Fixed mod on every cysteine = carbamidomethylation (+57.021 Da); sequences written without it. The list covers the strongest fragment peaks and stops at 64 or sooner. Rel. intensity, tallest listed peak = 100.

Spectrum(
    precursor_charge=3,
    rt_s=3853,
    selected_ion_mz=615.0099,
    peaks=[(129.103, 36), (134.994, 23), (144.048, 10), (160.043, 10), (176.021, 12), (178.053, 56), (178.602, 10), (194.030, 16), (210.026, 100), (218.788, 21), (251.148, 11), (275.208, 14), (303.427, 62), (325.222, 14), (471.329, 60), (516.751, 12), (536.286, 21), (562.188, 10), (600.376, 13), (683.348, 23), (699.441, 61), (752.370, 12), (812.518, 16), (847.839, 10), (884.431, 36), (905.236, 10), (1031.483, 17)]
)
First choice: HLGLDFSNFIVEPVKK (confident)
Precursor error: +2.1 ppm
Matched intensity: 48%
Species: Drosophila virilis
Observed mass: 1842.008 Da
Annotation:
y2	275.208
y4	471.329
y5	600.376
y6	699.441
y7	812.518
b2	251.148
b5	536.286
b6	683.348
b8	884.431
b9	1031.483
y1-H2O	129.103
b7-H2O	752.370
int(PVK)	325.222

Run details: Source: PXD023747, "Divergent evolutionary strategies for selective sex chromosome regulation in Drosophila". The sample was prepared from Drosophila virilis. Sample conditions: treatment: FLAG-only control pull-down; extract: anti-FLAG affinity purification, on-bead tryptic digest. Protein digestion was performed with trypsin. Instrument: Q Exactive HF; fragmentation: HCD.